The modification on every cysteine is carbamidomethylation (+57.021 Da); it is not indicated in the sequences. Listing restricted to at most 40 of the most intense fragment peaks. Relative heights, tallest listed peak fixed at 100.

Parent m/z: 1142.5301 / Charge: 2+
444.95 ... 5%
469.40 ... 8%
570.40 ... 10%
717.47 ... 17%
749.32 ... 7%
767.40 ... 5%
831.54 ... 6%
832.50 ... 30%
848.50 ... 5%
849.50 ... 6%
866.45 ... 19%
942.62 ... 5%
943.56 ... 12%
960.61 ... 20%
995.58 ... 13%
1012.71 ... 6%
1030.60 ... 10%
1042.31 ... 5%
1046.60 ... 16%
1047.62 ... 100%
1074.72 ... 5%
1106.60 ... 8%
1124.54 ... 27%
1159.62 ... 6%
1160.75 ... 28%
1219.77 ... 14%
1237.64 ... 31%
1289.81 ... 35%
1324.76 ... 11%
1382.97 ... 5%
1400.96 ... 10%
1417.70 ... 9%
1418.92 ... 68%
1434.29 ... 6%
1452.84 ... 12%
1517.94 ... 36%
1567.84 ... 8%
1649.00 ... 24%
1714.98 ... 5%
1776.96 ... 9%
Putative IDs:
  GYSAEQMVEELSQDFTNISK(+8.01), probability 0.99
PTMs: a heavy SILAC label on K20 | Molecular formula: C91[13C]6H150N22[15N]2O37S | Precursor mass error: +0.0 ppm | Taxon: Staphylococcus aureus | Residues the ladder does not order: G1-E5, N17-K20
Assignments: 1047.62 y_9, 1418.92 y_12, 1517.94 y_13, 1289.81 y_11, 1237.64 b_11, 832.50 y_7, 1160.75 y_10, 1124.54 b_10, 1649.00 y_14, 960.61 y_8, 866.45 b_8, 717.47 y_6, 1219.77 b_11-H2O, 995.58 b_9, 1452.84 b_13, 943.56 y_8-NH3, 1324.76 b_12, 570.40 y_5, 1030.60 y_9-NH3, 1776.96 y_15, 1106.60 b_10-H2O, 469.40 y_4, 1567.84 b_14, 749.32 b_7-H2O, 849.50 b_8-NH3, 767.40 b_7, 848.50 b_8-H2O, 1714.98 b_15, 942.62 y_8-H2O

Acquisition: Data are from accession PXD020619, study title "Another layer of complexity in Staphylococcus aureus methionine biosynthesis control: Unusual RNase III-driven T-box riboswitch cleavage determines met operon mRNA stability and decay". Sample species: Staphylococcus aureus subsp. aureus str. Newman. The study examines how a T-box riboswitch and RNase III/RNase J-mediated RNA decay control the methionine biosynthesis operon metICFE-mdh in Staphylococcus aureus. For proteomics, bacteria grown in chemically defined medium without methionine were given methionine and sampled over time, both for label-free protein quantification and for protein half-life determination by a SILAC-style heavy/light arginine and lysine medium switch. The sample: strain: Newman; material: cells; medium: chemically defined medium without methionine; treatment: methionine addition after methionine deprivation; dose: 10 mM methionine. The digestion used trypsin. Fragment tolerance: 0.5 m/z.